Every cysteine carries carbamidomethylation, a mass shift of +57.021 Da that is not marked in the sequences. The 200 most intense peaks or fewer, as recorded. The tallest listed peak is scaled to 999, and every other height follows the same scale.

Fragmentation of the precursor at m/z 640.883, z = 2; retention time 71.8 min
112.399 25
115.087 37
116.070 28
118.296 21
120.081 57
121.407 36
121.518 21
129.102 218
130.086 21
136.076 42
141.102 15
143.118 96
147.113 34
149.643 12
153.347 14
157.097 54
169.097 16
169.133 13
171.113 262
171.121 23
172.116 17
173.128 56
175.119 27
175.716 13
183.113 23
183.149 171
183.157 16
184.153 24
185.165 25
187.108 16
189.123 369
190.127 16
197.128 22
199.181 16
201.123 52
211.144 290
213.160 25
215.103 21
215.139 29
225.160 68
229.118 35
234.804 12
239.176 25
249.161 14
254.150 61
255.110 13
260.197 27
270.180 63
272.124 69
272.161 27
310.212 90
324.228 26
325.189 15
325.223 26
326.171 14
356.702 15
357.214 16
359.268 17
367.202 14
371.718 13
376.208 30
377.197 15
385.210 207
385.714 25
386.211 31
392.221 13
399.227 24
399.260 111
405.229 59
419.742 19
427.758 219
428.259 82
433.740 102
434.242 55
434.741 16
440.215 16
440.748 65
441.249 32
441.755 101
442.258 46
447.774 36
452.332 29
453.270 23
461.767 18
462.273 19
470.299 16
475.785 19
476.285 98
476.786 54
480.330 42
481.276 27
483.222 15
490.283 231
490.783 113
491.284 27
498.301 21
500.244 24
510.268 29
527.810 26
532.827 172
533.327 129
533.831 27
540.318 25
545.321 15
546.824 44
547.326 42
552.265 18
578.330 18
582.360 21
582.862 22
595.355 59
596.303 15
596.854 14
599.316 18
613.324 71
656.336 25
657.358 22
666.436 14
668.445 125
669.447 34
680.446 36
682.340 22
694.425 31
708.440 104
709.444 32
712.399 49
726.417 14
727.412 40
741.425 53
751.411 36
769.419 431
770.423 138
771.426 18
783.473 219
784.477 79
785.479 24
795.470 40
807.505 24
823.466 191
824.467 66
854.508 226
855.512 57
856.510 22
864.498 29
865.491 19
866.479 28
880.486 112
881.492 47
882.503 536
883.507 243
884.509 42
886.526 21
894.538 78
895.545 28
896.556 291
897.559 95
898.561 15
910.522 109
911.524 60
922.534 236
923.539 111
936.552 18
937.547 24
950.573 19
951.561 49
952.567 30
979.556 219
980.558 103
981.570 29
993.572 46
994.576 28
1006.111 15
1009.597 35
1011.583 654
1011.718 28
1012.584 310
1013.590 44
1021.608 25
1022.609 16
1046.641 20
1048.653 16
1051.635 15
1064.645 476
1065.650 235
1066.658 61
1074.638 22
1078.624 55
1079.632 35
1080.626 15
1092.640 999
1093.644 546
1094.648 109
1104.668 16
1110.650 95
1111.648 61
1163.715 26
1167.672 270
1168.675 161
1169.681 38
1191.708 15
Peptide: LGVDLDRLPLVA
Probability: 0.99
Mods: none
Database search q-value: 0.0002
Specificity: one end was not made by the enzyme
Fragment ions:
- y(2)+, 189.123
- y(4)+, 399.260
- y(6)+, 668.445
- y(7)+, 783.473
- y(8)+, 896.556
- y(9)+, 1011.583
- y(10)+, 1110.650
- y(11)+, 1167.672
- b(2)+, 171.113
- b(3)+, 270.180
- b(4)+, 385.210
- b(6)+, 613.324
- b(7)+, 769.419
- b(8)+, 882.503
- b(8)++, 441.755
- b(9)+, 979.556
- b(9)++, 490.283
- b(10)+, 1092.640
- b(10)++, 546.824
- b(11)+, 1191.708
- y(9)-H2O+, 993.572
- b(4)-H2O+, 367.202
- b(7)-H2O+, 751.411
- b(7)-H2O++, 376.208
- b(8)-H2O+, 864.498
- b(9)-H2O++, 481.276
- b(10)-H2O+, 1074.638
- a(2)+, 143.118
- a(4)+, 357.214
- a(7)+, 741.425
- a(8)+, 854.508
- a(9)+, 951.561
- a(10)+, 1064.645
- a(11)+, 1163.715
- internal GV-CO, 129.102
- internal GV, 157.097
- internal LP-CO, 183.149
- internal LV-CO, 185.165
- internal VD-CO, 187.108
- internal DL-CO, 201.123
- internal LP, 211.144
- internal LV, 213.160
- internal VD, 215.103
- internal DL, 229.118
- internal GVD, 272.124
- internal PLV, 310.212
- internal LPL, 324.228
- internal RLPL, 480.330
- internal LDRL, 498.301
- internal DLDR, 500.244
- b(2)+ isotope, 172.116
- internal LP-CO isotope, 184.153
- y(2)+ isotope, 190.127
- b(4)+ isotope, 386.211
- b(8)++ isotope, 442.258
- b(9)++ isotope, 490.783
- b(9)++ 2nd isotope, 491.284
- b(10)++ isotope, 547.326
- y(6)+ isotope, 669.447
- b(7)+ isotope, 770.423
- b(7)+ 2nd isotope, 771.426
- y(7)+ isotope, 784.477
- y(7)+ 2nd isotope, 785.479
- a(8)+ isotope, 855.512
- a(8)+ 2nd isotope, 856.510
- b(8)+ isotope, 883.507
- b(8)+ 2nd isotope, 884.509
- y(8)+ isotope, 897.559
- y(8)+ 2nd isotope, 898.561
- a(9)+ isotope, 952.567
- b(9)+ isotope, 980.558
- b(9)+ 2nd isotope, 981.570
- y(9)-H2O+ isotope, 994.576
- y(9)+ isotope, 1012.584
- y(9)+ 2nd isotope, 1013.590
- a(10)+ isotope, 1065.650
- a(10)+ 2nd isotope, 1066.658
- b(10)+ isotope, 1093.644
- b(10)+ 2nd isotope, 1094.648
- y(10)+ isotope, 1111.648
- y(11)+ isotope, 1168.675
- y(11)+ 2nd isotope, 1169.681

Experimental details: The protease here was trypsin. The instrument was Orbitrap Exploris 480, and the fragmentation method was HCD.